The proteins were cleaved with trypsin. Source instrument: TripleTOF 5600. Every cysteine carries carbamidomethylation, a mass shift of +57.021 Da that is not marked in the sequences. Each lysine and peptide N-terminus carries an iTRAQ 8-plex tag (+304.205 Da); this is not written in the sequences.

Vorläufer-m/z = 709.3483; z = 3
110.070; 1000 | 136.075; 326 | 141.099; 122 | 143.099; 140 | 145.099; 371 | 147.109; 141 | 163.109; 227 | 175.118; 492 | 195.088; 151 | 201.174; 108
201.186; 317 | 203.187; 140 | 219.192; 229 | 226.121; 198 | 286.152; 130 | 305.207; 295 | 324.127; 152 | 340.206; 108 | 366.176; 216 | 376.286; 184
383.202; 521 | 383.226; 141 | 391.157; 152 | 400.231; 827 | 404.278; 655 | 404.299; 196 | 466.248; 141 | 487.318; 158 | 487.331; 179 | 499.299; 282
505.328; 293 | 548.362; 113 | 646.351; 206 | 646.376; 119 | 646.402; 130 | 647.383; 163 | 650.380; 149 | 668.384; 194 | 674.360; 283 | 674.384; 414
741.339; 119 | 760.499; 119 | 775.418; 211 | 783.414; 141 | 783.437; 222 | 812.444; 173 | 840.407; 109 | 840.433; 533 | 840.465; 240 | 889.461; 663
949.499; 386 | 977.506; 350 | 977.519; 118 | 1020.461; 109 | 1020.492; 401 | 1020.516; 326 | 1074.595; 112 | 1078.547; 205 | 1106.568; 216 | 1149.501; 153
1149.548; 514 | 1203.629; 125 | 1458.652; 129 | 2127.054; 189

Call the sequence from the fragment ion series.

Taking the precursor at m/z 709.3483 with its charge of 3+, we get a neutral mass of 2125.023 Da.

Stepping through the y ions from the C-terminus, beginning from water plus a proton (19.018):
y1 175.118: +156.100 = R
y3 400.231: +225.113 = a mass that would fit P + Q
y4 499.299: +99.068 = V
y5 646.376: +147.077 = F
y6 775.418: +129.042 = E
y7 889.461: +114.043 = N
y8 1020.492: +131.031 = M
y9 1149.548: +129.056 = E
y ion 1458.652: +309.104 = a gap that this step does not resolve
The gap from the last y ion to the whole peptide (MH+) is 667.38, which corresponds to a gap that this step does not resolve

b series, read from the N-terminus, starting from a proton (1.007):
b1 404.278: +403.271 = V with the terminal +304.21
b2 505.328: +101.050 = T
b3 668.384: +163.056 = Y
b4 783.414: +115.030 = a gap consistent with D
b5 840.433: +57.019 = G
b6 977.506: +137.073 = H

Combined: VTY[115.030]GHEMNEFV[225.113]R. These steps give only the mass of each gap.

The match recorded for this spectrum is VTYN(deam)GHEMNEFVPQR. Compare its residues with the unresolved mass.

115.030: N(deam), 115.027 by calculation
225.113: PQ, 225.111 by calculation
Total: 2125.021 Da calculated, 2125.023 Da from the precursor.

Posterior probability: 99%
Explained peaks: 110.070 imm. H | 136.075 imm. Y | 175.118 y1 | 195.088 internal-GH | 286.152 y2-NH3 | 376.286 a1 | 383.202 y3-NH3 | 400.231 y3 | 404.278 b1 | 487.318 b2-H2O | 499.299 y4 | 505.328 b2 | 646.376 y5 | 650.380 b3-H2O | 668.384 b3 | 775.418 y6 | 783.414 b4 | 812.444 a5 | 840.433 b5 | 889.461 y7 | 949.499 a6 | 977.506 b6 | 1020.492 y8 | 1149.548 y9 | 1458.652 y12